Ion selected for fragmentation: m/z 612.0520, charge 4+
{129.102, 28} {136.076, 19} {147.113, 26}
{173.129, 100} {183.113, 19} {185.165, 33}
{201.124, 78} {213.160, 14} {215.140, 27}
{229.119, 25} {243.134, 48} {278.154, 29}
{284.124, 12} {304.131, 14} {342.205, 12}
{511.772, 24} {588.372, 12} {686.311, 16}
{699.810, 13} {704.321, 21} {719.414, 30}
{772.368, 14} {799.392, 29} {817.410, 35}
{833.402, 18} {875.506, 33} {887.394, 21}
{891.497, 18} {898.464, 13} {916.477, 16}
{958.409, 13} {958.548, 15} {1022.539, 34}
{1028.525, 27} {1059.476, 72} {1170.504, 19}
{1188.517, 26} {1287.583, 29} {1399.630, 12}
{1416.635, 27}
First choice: EKYPDALVIEVETADLEHDMK [almost certain, 99%]
Modifications: none
Calculated monoisotopic mass: 2444.1781 Da
Share of listed intensity explained: 65%
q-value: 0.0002
Protein match: Regulator of sigma-W protease RasP (rasP, O31754)
Residues: 104-124
Neutral mass: 2444.179 Da
Order not fixed by the main ion series: E1-A6, T13-A14, L16-D19
Fragment annotation:
129.102,y(1)-H2O
136.076,immonium Y
147.113,y(1)
185.165,internal-LV-CO
201.124,internal-EV-CO
213.160,internal-LV
215.140,internal-IE-CO
229.119,internal-EV
243.134,internal-IE
278.154,y(2)
284.124,internal-PDA
342.205,internal-VIE
686.311,b(6)-H2O
699.810,y(12)-H2O++
704.321,b(6)
772.368,y(6)
799.392,b(7)-H2O
817.410,b(7)
887.394,y(7)
898.464,b(8)-H2O
916.477,b(8)
1059.476,y(9)
1170.504,y(10)-H2O
1188.517,y(10)
1287.583,y(11)
1416.635,y(12)

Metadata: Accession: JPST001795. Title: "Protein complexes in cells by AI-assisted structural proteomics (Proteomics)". Species of origin: Bacillus subtilis subsp. subtilis str. 168. Sample details: strain: 168. The digest was prepared with trypsin. The instrument was Q Exactive.